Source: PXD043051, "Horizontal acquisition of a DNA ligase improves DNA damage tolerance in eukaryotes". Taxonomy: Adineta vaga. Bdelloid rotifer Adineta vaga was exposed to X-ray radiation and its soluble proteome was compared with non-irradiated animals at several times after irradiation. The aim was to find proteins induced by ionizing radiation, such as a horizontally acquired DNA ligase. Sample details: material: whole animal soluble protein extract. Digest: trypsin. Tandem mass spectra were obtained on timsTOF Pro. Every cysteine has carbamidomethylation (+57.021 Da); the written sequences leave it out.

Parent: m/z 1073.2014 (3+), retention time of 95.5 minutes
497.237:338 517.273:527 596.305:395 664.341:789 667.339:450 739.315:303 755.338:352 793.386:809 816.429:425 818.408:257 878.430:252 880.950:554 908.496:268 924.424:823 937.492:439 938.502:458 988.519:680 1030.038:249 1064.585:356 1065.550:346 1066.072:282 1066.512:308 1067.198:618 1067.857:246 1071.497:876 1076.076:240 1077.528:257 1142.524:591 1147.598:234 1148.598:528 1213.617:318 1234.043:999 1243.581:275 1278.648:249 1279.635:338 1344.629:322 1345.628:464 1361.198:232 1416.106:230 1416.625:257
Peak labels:
b5	497.237
y4	517.273
b6	596.305
y5	664.341
b7	667.339
y6	793.386
b15^2+	816.429
b16^2+	880.950
b9	908.496
y7	924.424
b17^2+	937.492
b19-NH3^2+	1030.038
b10	1064.585
b20-NH3^2+	1065.550
parent-H2O^3+	1067.198
y8	1071.497
y18^2+	1077.528
y9	1142.524
b21^2+	1147.598
y10	1243.581
y11	1344.629
y11 iso1	1345.628
y23^2+	1361.198
Likeliest peptide: ANDPVVAQLRPDQVQEITTAFMEFDINR [secure]
PTMs: none; Formula: C140H221N39O46S; Calculated monoisotopic mass: 3216.5874 Da; Error: -1.6 ppm; Bond coverage: 15 of 27; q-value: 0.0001; Precursor neutral mass: 3216.582 Da